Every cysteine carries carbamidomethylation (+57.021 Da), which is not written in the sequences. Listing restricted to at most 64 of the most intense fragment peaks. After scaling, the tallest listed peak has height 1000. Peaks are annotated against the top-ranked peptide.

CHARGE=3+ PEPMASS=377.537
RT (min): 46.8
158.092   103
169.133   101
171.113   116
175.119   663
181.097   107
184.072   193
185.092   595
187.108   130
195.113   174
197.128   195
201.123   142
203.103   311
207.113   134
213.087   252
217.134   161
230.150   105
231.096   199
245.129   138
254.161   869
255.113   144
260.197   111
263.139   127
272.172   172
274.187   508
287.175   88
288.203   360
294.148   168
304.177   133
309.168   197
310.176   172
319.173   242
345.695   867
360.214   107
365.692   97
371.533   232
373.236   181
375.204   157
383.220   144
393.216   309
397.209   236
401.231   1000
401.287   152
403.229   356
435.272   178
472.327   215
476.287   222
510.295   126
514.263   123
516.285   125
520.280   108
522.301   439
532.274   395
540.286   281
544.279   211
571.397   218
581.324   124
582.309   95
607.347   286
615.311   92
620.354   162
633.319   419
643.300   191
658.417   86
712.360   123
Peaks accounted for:
b3: 401.231
b2: 254.161
y1: 175.119
y2: 274.187
y5: 633.319
y4: 532.274
y3: 403.229
precursor-18(3+): 371.533
a3: 373.236
b3-18: 383.220
b5-18: 581.324
y4-18: 514.263
y6-18: 712.360
y1-17: 158.092
y6(2+): 365.692
b5-17: 582.309
y5-18: 615.311
Match: RPFPTEEVR - confident, 99%
Modified residues: none
Formula: C50H79N15O15
Theoretical neutral mass: 1129.5880 Da
Backbone bonds with an ion: 7 of 8
Source protein: Ferredoxin oxidoreductase alpha subunit (forA1, O67254)
Protein's organism: Aquifex aeolicus

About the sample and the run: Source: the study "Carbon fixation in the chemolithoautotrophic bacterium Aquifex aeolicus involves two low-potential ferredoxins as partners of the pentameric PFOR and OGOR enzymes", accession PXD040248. The sample originates from Aquifex aeolicus. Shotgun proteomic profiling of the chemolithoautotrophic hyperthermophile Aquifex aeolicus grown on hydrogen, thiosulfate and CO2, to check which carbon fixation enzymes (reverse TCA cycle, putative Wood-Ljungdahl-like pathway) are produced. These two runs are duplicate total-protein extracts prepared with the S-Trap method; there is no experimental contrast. Proteins were proteolysed with trypsin. The fragmentation method was HCD, and the measurements were made on Q Exactive.